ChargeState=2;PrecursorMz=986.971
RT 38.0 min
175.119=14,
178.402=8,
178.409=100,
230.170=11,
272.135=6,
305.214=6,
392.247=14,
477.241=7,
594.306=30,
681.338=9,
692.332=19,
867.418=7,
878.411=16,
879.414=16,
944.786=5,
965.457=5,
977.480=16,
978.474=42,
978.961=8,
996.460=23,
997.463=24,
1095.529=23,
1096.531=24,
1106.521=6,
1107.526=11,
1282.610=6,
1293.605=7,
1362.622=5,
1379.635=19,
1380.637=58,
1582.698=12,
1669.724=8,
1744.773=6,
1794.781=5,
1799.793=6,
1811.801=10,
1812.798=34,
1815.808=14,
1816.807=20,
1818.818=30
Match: (tmtpro)-SSDSWEVWGSASTNR
Confidence in the match: 0.99
Mods: a TMTpro tag on the N-terminus; Matched intensity: 41%; From protein: ADP-ribosylation factor GTPase-activating protein 1 (ARFGAP1, Q8N6T3); Location: 360-374; Taxon: Homo sapiens; Neutral mass: 1971.927 Da
Matched peaks: 594.31 -> b3+ | 997.46 -> b6+ M+1 | 1096.53 -> b7+ M+1 | 996.46 -> b6+ | 1095.53 -> b7+ | 1379.64 -> y12+ | 692.33 -> y7+ | 977.48 -> y9+ | 878.41 -> y8+ | 879.41 -> y8+ M+1 | 175.12 -> y1+ | 392.25 -> b1+ | 681.34 -> b4+ | 867.42 -> b5+ | 477.24 -> y4+ | 1106.52 -> y10+ | 305.21 -> whole tag | 272.14 -> y2-NH3+

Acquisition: Taxonomy: Homo sapiens. enzyme=trypsin. Note that the data were acquired on Orbitrap Fusion Lumos with HCD fragmentation.